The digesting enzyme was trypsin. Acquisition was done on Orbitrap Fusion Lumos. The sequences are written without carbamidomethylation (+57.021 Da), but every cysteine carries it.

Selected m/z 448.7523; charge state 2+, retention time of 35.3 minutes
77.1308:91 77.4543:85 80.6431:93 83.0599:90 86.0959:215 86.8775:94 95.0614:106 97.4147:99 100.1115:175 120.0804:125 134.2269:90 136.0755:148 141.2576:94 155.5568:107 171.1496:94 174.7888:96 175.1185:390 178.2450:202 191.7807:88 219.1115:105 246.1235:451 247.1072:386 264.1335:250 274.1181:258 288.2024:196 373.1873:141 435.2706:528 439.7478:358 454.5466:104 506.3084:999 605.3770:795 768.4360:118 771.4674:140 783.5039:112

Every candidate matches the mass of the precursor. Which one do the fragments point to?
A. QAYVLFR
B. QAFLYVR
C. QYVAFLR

C, i.e. QYVAFLR.

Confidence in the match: 99%
Fragment annotation: 86.0959 [immonium L/I], 120.0804 [immonium F], 136.0755 [immonium Y], 175.1185 [y1], 219.1115 [internal-AF], 264.1335 [a2], 274.1181 [b2-H2O], 288.2024 [y2], 373.1873 [b3-H2O], 435.2706 [y3], 439.7478 [parent-H2O^2+], 506.3084 [y4], 605.3770 [y5], 768.4360 [y6]